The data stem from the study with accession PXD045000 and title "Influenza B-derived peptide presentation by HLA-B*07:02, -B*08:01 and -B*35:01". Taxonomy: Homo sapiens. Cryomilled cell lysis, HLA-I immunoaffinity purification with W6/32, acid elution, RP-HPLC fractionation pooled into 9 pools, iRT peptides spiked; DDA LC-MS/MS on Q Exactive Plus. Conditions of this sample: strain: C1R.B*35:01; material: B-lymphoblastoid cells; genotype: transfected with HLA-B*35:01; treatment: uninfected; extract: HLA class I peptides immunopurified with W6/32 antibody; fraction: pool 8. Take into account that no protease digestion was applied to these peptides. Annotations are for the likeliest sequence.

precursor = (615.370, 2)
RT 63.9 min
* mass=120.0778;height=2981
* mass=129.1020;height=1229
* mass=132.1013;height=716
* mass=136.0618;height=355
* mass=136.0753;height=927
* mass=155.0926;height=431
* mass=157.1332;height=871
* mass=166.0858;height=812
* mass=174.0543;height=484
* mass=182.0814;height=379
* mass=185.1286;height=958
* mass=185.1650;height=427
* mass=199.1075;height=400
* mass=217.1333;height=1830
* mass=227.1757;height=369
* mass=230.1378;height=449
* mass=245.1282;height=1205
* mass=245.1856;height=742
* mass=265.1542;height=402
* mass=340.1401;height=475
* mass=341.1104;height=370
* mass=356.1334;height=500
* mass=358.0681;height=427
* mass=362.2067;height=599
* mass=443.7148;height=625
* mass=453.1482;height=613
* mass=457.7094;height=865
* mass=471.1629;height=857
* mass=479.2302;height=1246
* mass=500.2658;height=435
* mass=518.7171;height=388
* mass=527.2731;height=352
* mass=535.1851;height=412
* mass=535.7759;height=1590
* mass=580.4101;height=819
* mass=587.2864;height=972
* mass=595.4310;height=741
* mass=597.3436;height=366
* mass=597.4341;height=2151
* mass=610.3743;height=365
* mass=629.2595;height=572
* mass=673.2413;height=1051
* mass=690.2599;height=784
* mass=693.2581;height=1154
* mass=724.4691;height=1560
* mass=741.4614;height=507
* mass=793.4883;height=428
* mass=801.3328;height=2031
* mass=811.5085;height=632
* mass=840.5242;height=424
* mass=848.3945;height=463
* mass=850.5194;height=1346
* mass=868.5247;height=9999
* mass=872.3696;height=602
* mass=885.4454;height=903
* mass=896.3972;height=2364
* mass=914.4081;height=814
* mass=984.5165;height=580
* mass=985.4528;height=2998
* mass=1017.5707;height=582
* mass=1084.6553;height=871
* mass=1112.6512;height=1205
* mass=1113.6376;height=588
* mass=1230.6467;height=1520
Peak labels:
- 265.1542: y2
- 362.2067: y3
- 1017.5707: y9
- 595.4310: b5
- 724.4691: b6
- 811.5085: b7
- 868.5247: b8
- 1112.6512: b10
- 1113.6376: y10-NH3
- 793.4883: b7-H2O
- 850.5194: b8-H2O
- 185.1650: a2
- 840.5242: a8
- 1084.6553: a10
ID: VLRILESGPFV - 99%
Matched intensity: 30% | Cleavages seen: 7 of 10 | Species: Bos taurus | Residues the ladder does not order: V1-L2, R3-L5